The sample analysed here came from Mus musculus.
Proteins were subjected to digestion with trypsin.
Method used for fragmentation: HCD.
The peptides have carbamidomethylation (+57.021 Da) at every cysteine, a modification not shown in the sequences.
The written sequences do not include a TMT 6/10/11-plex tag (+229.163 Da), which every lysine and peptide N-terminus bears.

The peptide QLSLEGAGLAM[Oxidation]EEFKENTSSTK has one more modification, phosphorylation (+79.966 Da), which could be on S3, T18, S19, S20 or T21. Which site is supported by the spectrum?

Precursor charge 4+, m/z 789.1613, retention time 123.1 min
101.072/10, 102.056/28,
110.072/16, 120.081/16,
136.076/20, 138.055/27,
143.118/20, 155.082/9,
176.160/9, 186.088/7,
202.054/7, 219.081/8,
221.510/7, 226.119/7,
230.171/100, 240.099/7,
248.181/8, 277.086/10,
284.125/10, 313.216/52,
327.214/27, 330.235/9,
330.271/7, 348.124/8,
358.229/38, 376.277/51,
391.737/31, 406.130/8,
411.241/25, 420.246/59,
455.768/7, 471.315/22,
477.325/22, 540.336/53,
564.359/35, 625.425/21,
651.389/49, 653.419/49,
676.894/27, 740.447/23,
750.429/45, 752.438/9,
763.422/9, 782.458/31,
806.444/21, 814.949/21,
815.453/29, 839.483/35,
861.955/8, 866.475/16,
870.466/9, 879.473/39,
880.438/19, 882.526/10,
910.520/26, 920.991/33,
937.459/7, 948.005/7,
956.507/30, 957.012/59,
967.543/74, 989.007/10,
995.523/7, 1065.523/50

The ion evidence from y9^2+ at 750.429, y11^2+ at 879.473 and b8 at 1065.523 matches a modified S3 and not a modification on T18. Fits S3, not S19: y4 at 651.389, y9^2+ at 750.429 and b8 at 1065.523. Modification at S3 explains y4 at 651.389, y9^2+ at 750.429 and b8 at 1065.523; modification at S20 does not. The site is S3: QLS[Phospho]LEGAGLAM[Oxidation]EEFKENTSSTK.

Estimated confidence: confident, 99%
Assigned peaks:
- 376.28: y1
- 477.33: y2
- 564.36: y3
- 651.39: y4
- 752.44: y5
- 866.48: y6
- 995.52: y7
- 676.89: y8^2+
- 750.43: y9^2+
- 814.95: y10^2+
- 879.47: y11^2+
- 358.23: b1
- 471.32: b2
- 880.44: b5
- 937.46: b6
- 1065.52: b8
- 806.44: y10-NH3^2+
- 870.47: y11-H2O^2+
- 540.34: b3-H3PO4
- 653.42: b4-H3PO4
- 782.46: b5-H3PO4
- 839.48: b6-H3PO4
- 910.52: b7-H3PO4
- 967.54: b8-H3PO4
- 330.24: a1
- 186.09: int. GAG
- 219.08: int. AM[Oxidation]
- 277.09: int. M[Oxidation]E
- 348.12: int. AM[Oxidation]E
- 406.13: int. M[Oxidation]EE
- 763.42: int. EEFK
- 101.07: immonium Q
- 102.06: immonium E
- 120.08: immonium F
- 230.17: whole tag
- 815.45: y10^2+ isotope